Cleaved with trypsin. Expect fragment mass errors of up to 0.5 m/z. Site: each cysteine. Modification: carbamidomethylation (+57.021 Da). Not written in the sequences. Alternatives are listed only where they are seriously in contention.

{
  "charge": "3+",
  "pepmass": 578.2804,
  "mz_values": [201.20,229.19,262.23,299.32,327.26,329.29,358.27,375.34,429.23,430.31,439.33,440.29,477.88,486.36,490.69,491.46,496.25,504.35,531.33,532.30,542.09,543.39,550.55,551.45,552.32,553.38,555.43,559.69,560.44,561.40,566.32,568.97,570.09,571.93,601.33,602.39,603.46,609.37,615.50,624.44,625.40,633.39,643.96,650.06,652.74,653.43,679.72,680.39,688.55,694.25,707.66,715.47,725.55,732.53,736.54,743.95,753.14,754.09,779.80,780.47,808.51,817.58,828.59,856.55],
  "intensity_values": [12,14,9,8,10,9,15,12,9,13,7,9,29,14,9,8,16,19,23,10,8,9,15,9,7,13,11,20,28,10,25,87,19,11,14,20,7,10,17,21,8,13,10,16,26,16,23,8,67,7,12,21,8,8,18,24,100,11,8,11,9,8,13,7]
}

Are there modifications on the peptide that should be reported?
No, nothing to report.

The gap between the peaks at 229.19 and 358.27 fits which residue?
Observed 129.08, residue mass 129.04, matched to glutamate (E).

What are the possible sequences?
#1 DLEAGKEIDEEELSR, 99%

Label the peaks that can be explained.
201.20	a2+
229.19	b2+
262.23	y2+
358.27	b3+
375.34	y3+
429.23	b4+
439.33	y7++
504.35	y4+
560.44	y9++
624.44	y10++
633.39	y5+
688.55	y12++
736.54	b13++
753.14	y13++
779.80	b14++
856.55	b8+

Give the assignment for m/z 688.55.
m/z 688.55 is assigned as y12++, that is, the last 12 residues (AGKEIDEEELSR), charge 2+.

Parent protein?
Uncharacterized protein (CGI_10028418, K1R7B8), residues 216 to 230 (not unique: other genes encoding it, 4).

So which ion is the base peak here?
At m/z 753.14 the ion is y13++, which denotes the last 13 residues (EAGKEIDEEELSR), charge 2+.

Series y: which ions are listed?
y2, y3, y4, y5, y7, y9, y10, y12 and y13.